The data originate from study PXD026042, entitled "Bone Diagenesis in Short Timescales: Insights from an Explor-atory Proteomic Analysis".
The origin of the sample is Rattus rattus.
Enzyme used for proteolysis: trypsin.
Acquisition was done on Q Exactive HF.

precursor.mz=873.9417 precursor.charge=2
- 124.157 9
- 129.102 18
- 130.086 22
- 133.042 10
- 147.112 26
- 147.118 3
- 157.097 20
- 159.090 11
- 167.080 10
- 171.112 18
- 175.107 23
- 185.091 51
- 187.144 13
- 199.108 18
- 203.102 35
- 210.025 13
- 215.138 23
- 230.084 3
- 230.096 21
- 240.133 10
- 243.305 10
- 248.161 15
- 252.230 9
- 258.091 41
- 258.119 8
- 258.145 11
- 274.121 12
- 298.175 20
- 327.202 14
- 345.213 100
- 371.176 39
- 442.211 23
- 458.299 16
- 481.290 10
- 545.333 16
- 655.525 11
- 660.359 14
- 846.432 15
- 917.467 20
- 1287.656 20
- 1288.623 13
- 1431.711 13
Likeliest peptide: TTLGSPC[+57.0215]LAWDSLPTK
Estimated confidence: 0.99
Calculated monoisotopic mass: 1745.8658 Da; Precursor error: +1.7 ppm; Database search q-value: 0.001; Peptide ends: one end was not made by the enzyme
Matched peaks: 147.112 = y1 | 248.161 = y2 | 345.213 = y3 | 458.299 = y4 | 545.333 = y5 | 660.359 = y6 | 846.432 = y7 | 917.467 = y8 | 1287.656 = y11 | 1431.711 = y13 | 203.102 = b2 | 129.102 = y1-H2O | 130.086 = y1-NH3 | 327.202 = y3-H2O | 185.091 = b2-H2O | 298.175 = b3-H2O | 175.107 = a2 | 171.112 = int(LG) | 187.144 = int(TL-CO) | 199.108 = int(PT) | 215.138 = int(TL) | 230.096 = int(PC[+57.0215]-CO) | 240.133 = int(LGS-H2O) | 258.091 = int(PC[+57.0215]) | 258.145 = int(LGS) | 274.121 = int(C[+57.0215]L) | 371.176 = int(PC[+57.0215]L) | 442.211 = int(PC[+57.0215]LA) | 133.042 = imm(C(cam)) | 159.090 = imm(W)